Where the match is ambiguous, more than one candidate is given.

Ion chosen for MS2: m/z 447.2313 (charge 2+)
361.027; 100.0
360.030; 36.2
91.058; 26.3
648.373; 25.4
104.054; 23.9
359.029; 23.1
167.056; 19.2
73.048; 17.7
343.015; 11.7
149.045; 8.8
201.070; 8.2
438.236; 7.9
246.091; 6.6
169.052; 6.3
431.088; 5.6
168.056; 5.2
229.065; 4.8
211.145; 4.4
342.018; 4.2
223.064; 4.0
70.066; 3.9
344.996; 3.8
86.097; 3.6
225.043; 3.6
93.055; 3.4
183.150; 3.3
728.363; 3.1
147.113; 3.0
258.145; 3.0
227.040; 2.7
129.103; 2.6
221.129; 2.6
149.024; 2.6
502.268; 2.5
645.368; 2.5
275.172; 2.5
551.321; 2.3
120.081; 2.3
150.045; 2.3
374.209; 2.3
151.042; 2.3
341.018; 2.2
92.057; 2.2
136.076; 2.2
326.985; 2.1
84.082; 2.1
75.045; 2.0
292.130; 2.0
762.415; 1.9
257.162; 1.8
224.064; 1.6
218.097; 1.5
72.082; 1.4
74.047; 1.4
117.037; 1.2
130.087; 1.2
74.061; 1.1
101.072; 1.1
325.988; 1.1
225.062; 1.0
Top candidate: MNPLYQK
Assignment confidence: 0.99
Theoretical neutral mass: 892.4477 Da
Precursor mass error: +0.4 ppm
Bond coverage: 6 of 6
Precursor neutral mass: 892.448 Da
Order taken from the database: none
Labelled peaks: imm(P) (70.066) | imm(K-NH3) (84.082) | imm(L/I) (86.097) | imm(Q) (101.072) | imm(M) (104.054) | y_1-H2O (129.103) | y_1-NH3 (130.087) | imm(Y) (136.076) | y_1 (147.113) | a_2 (218.097) | b_2-NH3 (229.065) | b_2 (246.091) | y_2-H2O (257.162) | y_2-NH3 (258.145) | y_2 (275.172) | int(PLY) (374.209) | y_3 (438.236) | int(PLYQ) (502.268) | y_4 (551.321) | y_5 (648.373) | y_6 (762.415)

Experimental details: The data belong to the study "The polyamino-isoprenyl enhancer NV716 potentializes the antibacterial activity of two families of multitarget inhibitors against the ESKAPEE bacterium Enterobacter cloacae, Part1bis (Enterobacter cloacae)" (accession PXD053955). This one is from Enterobacter cloacae. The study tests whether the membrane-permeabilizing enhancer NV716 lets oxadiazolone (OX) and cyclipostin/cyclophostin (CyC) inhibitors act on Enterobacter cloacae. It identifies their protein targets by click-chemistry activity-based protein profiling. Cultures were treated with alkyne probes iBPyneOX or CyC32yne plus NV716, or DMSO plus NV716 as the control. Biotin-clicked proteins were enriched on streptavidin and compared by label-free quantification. Sample details: strain: ATCC 23355; material: cell lysate; extract: streptavidin enrichment of click-labelled proteins. Enzymatic digestion was performed using trypsin. The experiment used Q Exactive Plus as its mass spectrometer. Note that fragments of known charge are reported as if singly charged.